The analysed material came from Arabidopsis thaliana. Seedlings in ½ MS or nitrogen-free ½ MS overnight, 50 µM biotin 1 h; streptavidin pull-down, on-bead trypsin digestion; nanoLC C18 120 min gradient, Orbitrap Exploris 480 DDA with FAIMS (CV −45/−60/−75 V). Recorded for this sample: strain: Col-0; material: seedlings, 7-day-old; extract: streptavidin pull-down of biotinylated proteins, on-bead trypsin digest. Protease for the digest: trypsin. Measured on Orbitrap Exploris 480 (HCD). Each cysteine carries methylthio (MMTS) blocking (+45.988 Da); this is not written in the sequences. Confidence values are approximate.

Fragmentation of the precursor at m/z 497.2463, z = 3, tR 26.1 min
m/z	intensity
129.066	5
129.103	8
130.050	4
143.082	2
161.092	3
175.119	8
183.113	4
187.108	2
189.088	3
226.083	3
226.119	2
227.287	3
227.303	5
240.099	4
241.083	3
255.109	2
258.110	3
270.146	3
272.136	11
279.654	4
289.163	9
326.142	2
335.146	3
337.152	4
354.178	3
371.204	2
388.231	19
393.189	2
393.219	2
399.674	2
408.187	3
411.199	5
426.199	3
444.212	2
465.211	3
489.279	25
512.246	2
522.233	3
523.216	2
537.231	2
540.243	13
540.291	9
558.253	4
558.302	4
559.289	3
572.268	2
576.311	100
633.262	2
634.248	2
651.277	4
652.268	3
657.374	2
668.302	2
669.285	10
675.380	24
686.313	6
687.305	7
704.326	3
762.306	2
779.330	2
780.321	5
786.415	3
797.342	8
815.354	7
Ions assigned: 175.119 y1 +R, 289.163 y2 +N, 388.231 y3 +V, 489.279 y4 +T, 576.311 y5 +S, 675.380 y6 +V, 558.253 b5, 815.354 b7 +EQ, 272.136 y2-17, 371.204 y3-17, 558.302 y5-18, 559.289 y5-17, 279.654 y5-18^2, 657.374 y6-18, 786.415 y7-17, 393.219 y7-18^2, 226.083 b2-18, 354.178 b3-18, 411.199 b4-18, 540.243 b5-18, 669.285 b6-18, 335.146 b6-18^2, 797.342 b7-18, 161.092 internal ST-28, 187.108 internal VS, 189.088 internal ST, 240.099 internal EQ-18, 258.110 internal EQ, 444.212 internal KGEE
ID: ENKGEEQVSTVNR (confidence 0.99)
Elemental formula: C59H100N20O25
Theoretical neutral mass: 1488.7168 Da
Share of listed intensity explained: 71%
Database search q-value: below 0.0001
Neutral mass: 1488.717 Da
Residues whose order the peaks leave open: E1-E5, E6-Q7